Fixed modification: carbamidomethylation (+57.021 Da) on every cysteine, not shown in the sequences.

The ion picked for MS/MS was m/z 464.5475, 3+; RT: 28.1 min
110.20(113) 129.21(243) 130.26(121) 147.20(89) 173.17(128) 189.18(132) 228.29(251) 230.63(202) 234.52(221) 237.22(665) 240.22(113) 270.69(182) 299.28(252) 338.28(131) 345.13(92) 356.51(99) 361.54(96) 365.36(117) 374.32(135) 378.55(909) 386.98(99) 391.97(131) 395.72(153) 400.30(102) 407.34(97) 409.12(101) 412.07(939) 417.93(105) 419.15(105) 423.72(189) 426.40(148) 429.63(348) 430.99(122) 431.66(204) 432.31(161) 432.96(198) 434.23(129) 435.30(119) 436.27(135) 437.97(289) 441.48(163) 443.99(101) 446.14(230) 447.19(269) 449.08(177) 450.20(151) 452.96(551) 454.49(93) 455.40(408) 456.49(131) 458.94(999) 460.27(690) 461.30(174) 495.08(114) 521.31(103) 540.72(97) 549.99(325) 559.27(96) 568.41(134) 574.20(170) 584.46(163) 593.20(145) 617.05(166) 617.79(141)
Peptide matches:
- EKQSEDTNPESK, very high, 99%
Modifications: none; Formula: C55H90N16O26; Calculated mass: 1390.6212 Da; Precursor error: -0.4 ppm; Matched intensity: 22%; Cleavages seen: 6 of 11; Organism: Mus musculus; Neutral mass: 1390.621 Da
What each peak is: 147.20 [y1], 460.27 [y4], 574.20 [y5], 338.28 [y6^2+], 395.72 [y7^2+], 237.22 [b4^2+], 458.94 [parent-H2O^3+], 461.30 [y4 M+1]

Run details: Organism of origin: Mus musculus. Digestion of the proteins employed trypsin. These are HCD spectra acquired on Orbitrap Fusion Lumos. Fragment masses are of low resolution, good to about 0.5 m/z.